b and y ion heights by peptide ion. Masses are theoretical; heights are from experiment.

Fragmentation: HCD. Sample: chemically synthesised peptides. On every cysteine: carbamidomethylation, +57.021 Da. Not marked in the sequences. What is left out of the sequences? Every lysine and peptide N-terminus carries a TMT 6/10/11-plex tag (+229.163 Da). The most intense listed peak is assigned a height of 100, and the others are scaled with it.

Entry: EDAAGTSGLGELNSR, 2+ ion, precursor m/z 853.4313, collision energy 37
175.119 25 y1
262.151 26 y2
359.213 26 b1
376.194 5 y3
474.240 100 b2
489.278 29 y4
545.277 32 b3
616.314 26 b4
618.321 2 y5
673.335 18 b5
674.329 2 y14++
675.342 10 y6
774.383 14 b6
788.426 5 y7
845.448 11 y8
861.415 12 b7
918.437 31 b8
932.480 13 y9
1031.521 13 b9
1033.527 9 y10
1088.542 12 b10
1090.549 23 y11
1161.586 20 y12
1217.585 21 b11
1232.623 66 y13
1330.669 8 b12
1347.650 23 y14
1444.712 4 b13

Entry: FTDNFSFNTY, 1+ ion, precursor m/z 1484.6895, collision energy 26
377.239 17 b1
478.286 14 b2
593.313 100 b3
707.356 38 b4
854.425 77 b5
941.457 71 b6
1088.525 70 b7
1108.458 4 y9
1202.568 89 b8
1303.616 74 b9

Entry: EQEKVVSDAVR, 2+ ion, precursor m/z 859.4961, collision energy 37
175.119 71 y1
345.224 100 y3
359.213 23 b1
487.271 13 b2
547.283 8 y5
551.843 8 y8++
586.358 9 b6++
616.314 16 b3
646.352 7 y6
680.393 22 y10++
687.387 54 b8++
722.906 19 b9++
745.420 9 y7
772.440 22 b10++
973.572 13 b4
1072.640 12 b5
1102.678 12 y8
1171.709 14 b6
1258.741 6 b7
1359.779 12 y10
1373.768 59 b8
1444.805 8 b9
1543.873 20 b10

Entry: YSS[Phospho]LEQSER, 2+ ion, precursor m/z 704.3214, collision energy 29
175.119 100 y1
304.162 36 y2
391.194 33 y3
393.234 44 b1
480.266 21 b2
519.252 68 y4
648.295 24 y5
761.379 57 y6
889.391 18 b5
928.377 4 y7
1015.409 4 y8
1017.449 10 b6
1104.481 3 b7

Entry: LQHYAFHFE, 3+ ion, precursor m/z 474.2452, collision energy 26
148.060 15 y1
295.129 50 y2
304.690 60 b3++
343.254 15 b1
386.221 27 b4++
407.182 3 y6++
421.740 52 b5++
432.188 21 y3
471.313 100 b2
475.711 5 y7++
495.274 33 b6++
563.803 56 b7++
579.256 12 y4
608.372 46 b3
637.338 2 b8++
650.293 34 y5
771.435 6 b4
813.357 27 y6
842.472 14 b5
950.416 2 y7
989.541 31 b6

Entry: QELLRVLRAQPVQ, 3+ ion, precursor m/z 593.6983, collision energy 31
147.076 93 y1
246.145 9 y2
343.198 46 y3
358.229 11 b1
435.274 50 b5++
471.256 4 y4
484.808 9 b6++
487.271 62 b2
533.828 7 y9++
541.350 9 b7++
590.370 7 y10++
600.355 23 b3
619.401 14 b8++
646.912 100 y11++
654.919 34 b9++
711.433 43 y12++
713.440 7 b4
718.949 5 b10++
811.478 73 y7
817.009 14 b12++
910.547 18 y8

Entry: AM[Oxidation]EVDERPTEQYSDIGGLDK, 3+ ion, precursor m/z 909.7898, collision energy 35
301.207 26 b1
376.276 100 y1
448.243 2 b2
491.303 18 y2
538.766 2 b7++
577.285 7 b3
604.387 5 y3
661.408 13 y4
676.354 5 b4
718.430 48 y5
727.372 92 y11++
766.367 2 b11++
791.381 25 b5
826.422 2 y13++
831.514 57 y6
904.473 13 y14++
920.423 3 b6
946.541 11 y7
948.928 15 b14++
968.994 93 y15++
1026.508 3 y16++
1033.573 16 y8
1062.491 2 b17++
1076.042 5 y17++
1076.524 7 b7
1140.563 7 y18++
1176.547 5 b19++
1196.636 13 y9
1324.695 5 y10
1453.737 3 y11
1651.838 15 y13
1781.821 5 b13

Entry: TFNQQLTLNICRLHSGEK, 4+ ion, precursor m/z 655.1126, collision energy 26
325.190 4 y4++
331.218 7 b1
376.276 14 y1
393.719 4 y5++
478.286 14 b2
481.596 4 y10+++
519.291 7 y11+++
552.973 21 y12+++
562.340 11 y3
590.668 11 y13+++
592.329 25 b3
608.327 18 y8++
633.354 18 y14+++
649.372 32 y4
657.026 4 b14+++
664.869 21 y9++
720.388 25 b4
721.890 71 y10++
778.432 43 y11++
828.956 100 y12++
848.446 29 b5
885.498 39 y13++
916.506 7 b13++
949.528 7 y14++
961.530 7 b6
1062.578 7 b7

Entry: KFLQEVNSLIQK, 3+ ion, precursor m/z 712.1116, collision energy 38
294.218 5 b1++
309.213 2 y3++
367.752 11 b2++
376.276 43 y1
424.294 18 b3++
488.323 35 b4++
504.334 64 y2
552.845 100 b5++
587.428 7 b1
602.379 43 b6++
617.418 53 y3
659.400 59 b7++
702.916 54 b8++
730.502 17 y4
734.497 5 b2
759.458 19 b9++
816.000 6 b10++
817.534 19 y5
847.581 4 b3
880.030 2 b11++
931.577 23 y6
975.639 7 b4
1030.646 8 y7
1104.682 11 b5
1159.688 5 y8
1203.750 3 b6
1287.747 3 y9
1317.793 4 b7
1404.825 2 b8

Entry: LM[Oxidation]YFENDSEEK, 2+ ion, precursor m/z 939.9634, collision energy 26
343.254 60 b1
376.276 60 y1
490.290 20 b2
505.318 30 y2
653.353 20 b3
721.393 100 y4
800.421 20 b4
836.420 20 y5
929.464 20 b5
950.463 40 y6
1079.505 20 y7
1158.534 40 b7
1226.574 30 y8
1389.637 30 y9
1503.651 10 b10
1536.673 20 y10